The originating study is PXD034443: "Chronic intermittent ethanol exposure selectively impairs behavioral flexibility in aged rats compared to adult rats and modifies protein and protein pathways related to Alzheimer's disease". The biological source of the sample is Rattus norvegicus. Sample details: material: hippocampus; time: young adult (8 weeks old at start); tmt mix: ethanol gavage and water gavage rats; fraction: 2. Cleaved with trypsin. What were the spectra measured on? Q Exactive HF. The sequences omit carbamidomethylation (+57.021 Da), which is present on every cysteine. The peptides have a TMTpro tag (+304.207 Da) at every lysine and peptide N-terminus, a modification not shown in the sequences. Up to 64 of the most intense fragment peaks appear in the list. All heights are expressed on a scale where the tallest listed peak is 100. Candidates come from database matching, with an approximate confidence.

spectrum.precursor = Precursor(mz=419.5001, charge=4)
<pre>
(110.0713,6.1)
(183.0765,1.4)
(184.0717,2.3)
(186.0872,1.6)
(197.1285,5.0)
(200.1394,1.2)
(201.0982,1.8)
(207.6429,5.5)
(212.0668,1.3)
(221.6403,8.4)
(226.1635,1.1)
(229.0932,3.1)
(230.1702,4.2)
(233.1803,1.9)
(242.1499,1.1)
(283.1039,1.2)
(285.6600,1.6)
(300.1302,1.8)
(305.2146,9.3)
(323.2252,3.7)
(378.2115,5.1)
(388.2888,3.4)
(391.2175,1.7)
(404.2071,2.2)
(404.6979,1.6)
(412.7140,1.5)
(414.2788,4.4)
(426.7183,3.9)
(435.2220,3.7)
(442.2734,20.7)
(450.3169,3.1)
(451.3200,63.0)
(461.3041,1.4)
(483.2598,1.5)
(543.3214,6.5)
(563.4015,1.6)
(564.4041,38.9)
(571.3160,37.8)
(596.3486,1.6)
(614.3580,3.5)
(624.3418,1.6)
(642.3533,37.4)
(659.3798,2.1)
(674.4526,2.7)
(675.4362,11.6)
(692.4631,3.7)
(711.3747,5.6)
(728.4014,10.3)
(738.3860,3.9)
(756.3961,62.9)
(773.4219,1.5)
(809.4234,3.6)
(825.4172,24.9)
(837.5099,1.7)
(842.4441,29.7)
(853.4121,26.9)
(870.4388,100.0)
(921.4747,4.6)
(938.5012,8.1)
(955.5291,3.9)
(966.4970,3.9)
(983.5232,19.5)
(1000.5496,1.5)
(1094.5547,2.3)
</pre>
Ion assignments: y1 +K 451.32, y1^2 226.16, y2 +L 564.40, y3 +Q 692.46, b1 +H 442.27, b1^2 221.64, b2 +E 571.32, b3 +A 642.35, b4 +N 756.40, b5 +N 870.44, b6 +L 983.52, y3-H2O 674.45, y3-NH3 675.44, b3-H2O 624.34, b4-H2O 738.39, b5-NH3 853.41, b5-H2O^2 426.72, b6-NH3 966.50, b6-H2O^2 483.26, b7-NH3 1094.55, a1 414.28, a2 543.32, a3 614.36, a4 728.40, a5 842.44, a6 955.53, internal-AN 186.09, internal-NN-CO 201.10, internal-NN 229.09, internal-LQ 242.15, internal-ANN 300.13, imm. H 110.07, intact tag 305.21
Interpretation: HEANNLQLK - 0.99
Precursor mass error: +0.2 ppm
Matched intensity: 83%
Backbone bonds with an ion: 8 of 8
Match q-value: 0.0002
Organism: Rattus norvegicus
Neutral mass: 1673.971 Da
Order not fixed by the main ion series: none